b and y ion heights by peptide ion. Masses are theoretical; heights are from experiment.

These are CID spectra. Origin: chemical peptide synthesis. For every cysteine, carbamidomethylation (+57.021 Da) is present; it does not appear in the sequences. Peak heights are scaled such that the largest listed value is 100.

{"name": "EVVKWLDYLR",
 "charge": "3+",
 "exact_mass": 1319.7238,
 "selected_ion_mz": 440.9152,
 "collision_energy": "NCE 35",
 "mz_values": [175.12, 226.14, 228.64, 229.12, 283.65, 288.20, 340.19, 433.23, 451.27, 497.28, 546.81, 566.29, 679.38],
 "intensity_values": [2, 9, 4, 4, 25, 14, 6, 20, 32, 79, 20, 100, 2],
 "ann": ["y1", "y3^2", "b4^2", "b2", "y4^2", "y2", "y5^2", "y6^2", "y3", "y7^2", "y8^2", "y4", "y5"]}

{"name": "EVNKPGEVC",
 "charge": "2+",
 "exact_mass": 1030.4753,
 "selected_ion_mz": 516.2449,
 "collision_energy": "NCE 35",
 "mz_values": [179.05, 229.12, 278.12, 343.16, 402.19, 407.16, 451.72, 464.18, 471.26, 561.23, 625.33, 689.33, 754.37, 803.37, 853.44],
 "intensity_values": [22, 5, 42, 2, 7, 2, 5, 4, 11, 100, 2, 14, 11, 17, 8],
 "ann": ["y1", "b2", "y2", "b3", "y7^2", "y3", "y8^2", "y4", "b4", "y5", "b6", "y6", "b7", "y7", "b8"]}

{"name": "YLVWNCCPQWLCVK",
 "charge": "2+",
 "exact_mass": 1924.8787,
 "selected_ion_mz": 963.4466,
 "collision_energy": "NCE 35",
 "mz_values": [277.15, 376.22, 406.21, 465.75, 519.30, 562.30, 625.78, 676.35, 682.80, 705.38, 775.84, 825.37, 833.43, 836.38, 881.91, 930.49, 996.41, 1090.52, 1093.46, 1221.52, 1250.55, 1364.59, 1407.60, 1520.68, 1550.67, 1649.74, 1680.71, 1762.82, 1779.78],
 "intensity_values": [4, 8, 34, 3, 36, 12, 6, 13, 11, 30, 96, 50, 5, 10, 2, 100, 13, 67, 1, 15, 73, 86, 21, 24, 39, 5, 6, 2, 8],
 "ann": ["b2", "b3", "y3", "y7^2", "y4", "b4", "y9^2", "b5", "y10^2", "y5", "y11^2", "y12^2", "y6", "b6", "y13^2", "y7", "b7", "y8", "b8", "b9", "y9", "y10", "b10", "b11", "y11", "y12", "b12", "y13", "b13"]}

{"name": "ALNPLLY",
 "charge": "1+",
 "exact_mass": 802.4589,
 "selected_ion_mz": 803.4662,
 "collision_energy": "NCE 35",
 "mz_values": [295.17, 396.22, 505.30, 509.31, 619.34, 622.39, 732.43],
 "intensity_values": [3, 3, 42, 13, 3, 100, 1],
 "ann": ["y2", "b4", "y4", "b5", "y5", "b6", "y6"]}

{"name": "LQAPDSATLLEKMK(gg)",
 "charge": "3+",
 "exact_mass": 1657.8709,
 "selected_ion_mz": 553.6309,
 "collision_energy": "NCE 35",
 "mz_values": [242.15, 261.16, 313.19, 325.17, 381.71, 392.20, 410.24, 438.25, 488.78, 520.29, 524.30, 525.27, 567.81, 612.30, 625.33, 634.35, 649.33, 673.85, 683.34, 699.87, 709.37, 762.42, 773.40, 784.38, 875.50, 897.47, 976.55, 1010.55, 1139.59],
 "intensity_values": [23, 13, 12, 1, 12, 12, 2, 9, 10, 22, 2, 7, 2, 2, 3, 3, 63, 27, 9, 25, 100, 44, 14, 13, 5, 20, 2, 1, 2],
 "ann": ["b2", "y1", "b3", "y4^2", "y5^2", "y2", "b4", "y6^2", "y7^2", "y3", "y8^2", "b5", "y9^2", "b6", "y10^2", "b12^2", "y4", "y11^2", "b7", "b13^2", "y12^2", "y5", "y13^2", "b8", "y6", "b9", "y7", "b10", "b11"]}

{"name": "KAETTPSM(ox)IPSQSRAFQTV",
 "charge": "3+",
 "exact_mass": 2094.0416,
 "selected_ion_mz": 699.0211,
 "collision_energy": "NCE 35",
 "mz_values": [219.13, 329.18, 347.19, 404.72, 430.23, 431.70, 488.24, 494.26, 531.28, 536.77, 560.79, 565.30, 580.29, 617.33, 628.33, 644.32, 687.83, 690.85, 715.36, 721.40, 765.88, 782.89, 801.40, 808.43, 833.42, 862.40, 874.94, 883.94, 936.49, 938.96, 975.48, 983.98, 989.49, 1023.52, 1120.57],
 "intensity_values": [5, 5, 5, 1, 2, 3, 10, 4, 5, 2, 13, 5, 1, 5, 3, 6, 58, 10, 1, 3, 16, 3, 34, 5, 1, 11, 61, 1, 3, 100, 25, 2, 17, 3, 9],
 "ann": ["y2", "b3", "y3", "y7^2", "b4", "b8^2", "b9^2", "y4", "b5", "b10^2", "y10^2", "y5", "b11^2", "y11^2", "b6", "b12^2", "b13^2", "y12^2", "b7", "y6", "b14^2", "y14^2", "b15^2", "y7", "y15^2", "b8", "b16^2", "y16^2", "y8", "b17^2", "b9", "y18^2", "b18^2", "y9", "y10"]}

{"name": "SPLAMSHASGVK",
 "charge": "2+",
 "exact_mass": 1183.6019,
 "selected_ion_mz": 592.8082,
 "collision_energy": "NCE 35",
 "mz_values": [185.09, 246.18, 298.18, 299.67, 303.20, 343.19, 369.21, 390.23, 408.71, 444.22, 461.27, 470.22, 500.25, 519.76, 549.29, 598.33, 685.36, 724.34, 795.38, 816.40, 882.41, 887.44, 939.44, 1000.52, 1038.50],
 "intensity_values": [5, 2, 22, 3, 6, 4, 32, 15, 6, 12, 20, 4, 52, 2, 45, 10, 85, 7, 11, 100, 8, 81, 7, 26, 29],
 "ann": ["b2", "y2", "b3", "y6^2", "y3", "y7^2", "b4", "y4", "y8^2", "y9^2", "y5", "b10^2", "b5", "b11^2", "y11^2", "y6", "y7", "b7", "b8", "y8", "b9", "y9", "b10", "y10", "b11"]}

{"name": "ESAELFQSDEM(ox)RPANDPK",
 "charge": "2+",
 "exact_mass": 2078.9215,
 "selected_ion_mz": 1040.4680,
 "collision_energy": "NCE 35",
 "mz_values": [530.25, 641.33, 677.31, 797.43, 805.37, 832.39, 892.40, 918.89, 944.46, 975.95, 1007.43, 1073.50, 1188.53, 1275.56, 1439.61, 1550.69, 1836.77],
 "intensity_values": [1, 3, 2, 1, 2, 2, 1, 15, 4, 2, 5, 7, 1, 2, 4, 2, 100],
 "ann": ["b5", "y6", "b6", "y7", "b7", "y14^2", "b8", "b16^2", "y8", "y17^2", "b9", "y9", "y10", "y11", "b12", "y13", "b16"]}

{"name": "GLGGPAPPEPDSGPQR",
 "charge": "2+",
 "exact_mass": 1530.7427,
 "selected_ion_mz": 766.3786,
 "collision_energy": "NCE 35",
 "mz_values": [400.23, 453.25, 457.25, 540.26, 544.28, 550.30, 624.30, 647.35, 652.82, 659.31, 681.33, 737.87, 756.36, 776.39, 885.41, 982.46, 988.47, 1075.51, 1079.51, 1132.53, 1150.55, 1247.60, 1357.64],
 "intensity_values": [2, 19, 6, 72, 14, 3, 11, 1, 11, 2, 11, 3, 26, 8, 2, 11, 8, 5, 100, 1, 2, 3, 3],
 "ann": ["y3", "b6", "y4", "y10^2", "y5", "b7", "y12^2", "b8", "y13^2", "y6", "y14^2", "y15^2", "y7", "b9", "y8", "y9", "b11", "b12", "y10", "b13", "y11", "y12", "b15"]}

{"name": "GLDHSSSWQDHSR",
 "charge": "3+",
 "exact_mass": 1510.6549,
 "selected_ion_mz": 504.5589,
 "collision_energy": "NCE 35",
 "mz_values": [171.11, 175.12, 200.11, 257.62, 262.15, 286.14, 321.65, 399.21, 414.69, 423.20, 435.69, 458.21, 499.72, 510.23, 514.24, 545.24, 557.23, 597.26, 613.77, 625.76, 642.30, 669.28, 671.28, 684.29, 828.37, 870.37, 1002.44, 1113.46],
 "intensity_values": [8, 5, 13, 8, 16, 5, 5, 50, 26, 21, 24, 11, 16, 5, 68, 87, 5, 8, 63, 24, 50, 8, 100, 32, 8, 16, 3, 5],
 "ann": ["b2", "y1", "y3^2", "y4^2", "y2", "b3", "y5^2", "y3", "y6^2", "b4", "b8^2", "y7^2", "b9^2", "b5", "y4", "y9^2", "b10^2", "b6", "y10^2", "b11^2", "y5", "b12^2", "y11^2", "b7", "y6", "b8", "y8", "b10"]}

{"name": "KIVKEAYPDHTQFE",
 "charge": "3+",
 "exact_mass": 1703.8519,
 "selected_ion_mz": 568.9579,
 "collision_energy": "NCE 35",
 "mz_values": [295.13, 341.25, 416.75, 423.19, 437.19, 465.28, 469.35, 518.72, 522.79, 524.24, 554.24, 591.32, 598.39, 641.84, 661.29, 669.43, 682.81, 705.87, 732.34, 776.32, 779.41, 788.89, 832.49, 873.37, 1036.44],
 "intensity_values": [24, 8, 10, 1, 18, 19, 2, 3, 3, 2, 8, 12, 1, 13, 2, 2, 3, 54, 17, 1, 100, 50, 11, 28, 2],
 "ann": ["y2", "b3", "b7^2", "y3", "y7^2", "b8^2", "b4", "y8^2", "b9^2", "y4", "y9^2", "b10^2", "b5", "b11^2", "y5", "b6", "y11^2", "b12^2", "y12^2", "y6", "b13^2", "y13^2", "b7", "y7", "y8"]}

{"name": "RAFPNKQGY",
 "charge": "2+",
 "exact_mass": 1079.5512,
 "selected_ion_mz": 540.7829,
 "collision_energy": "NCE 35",
 "mz_values": [182.08, 228.15, 239.10, 357.71, 367.16, 375.21, 421.74, 427.21, 450.25, 472.27, 495.26, 586.31, 609.30, 706.35, 714.40, 842.46, 853.42, 924.46],
 "intensity_values": [9, 3, 3, 3, 11, 42, 35, 3, 30, 4, 7, 22, 2, 16, 100, 6, 2, 2],
 "ann": ["y1", "b2", "y2", "b6^2", "y3", "b3", "b7^2", "y7^2", "b8^2", "b4", "y4", "b5", "y5", "y6", "b6", "b7", "y7", "y8"]}

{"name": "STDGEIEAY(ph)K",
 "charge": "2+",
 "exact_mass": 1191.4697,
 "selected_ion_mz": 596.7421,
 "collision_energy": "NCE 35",
 "mz_values": [189.09, 304.11, 352.16, 361.14, 390.14, 416.68, 445.19, 461.18, 490.18, 502.70, 553.23, 590.22, 603.26, 703.31, 732.30, 803.34, 832.35, 889.37, 1004.40, 1046.37],
 "intensity_values": [12, 7, 1, 4, 26, 2, 4, 44, 23, 35, 16, 9, 2, 100, 16, 7, 13, 50, 97, 13],
 "ann": ["b2", "b3", "y5^2", "b4", "y2", "y6^2", "y7^2", "y3", "b5", "y8^2", "y9^2", "y4", "b6", "y5", "b7", "b8", "y6", "y7", "y8", "b9"]}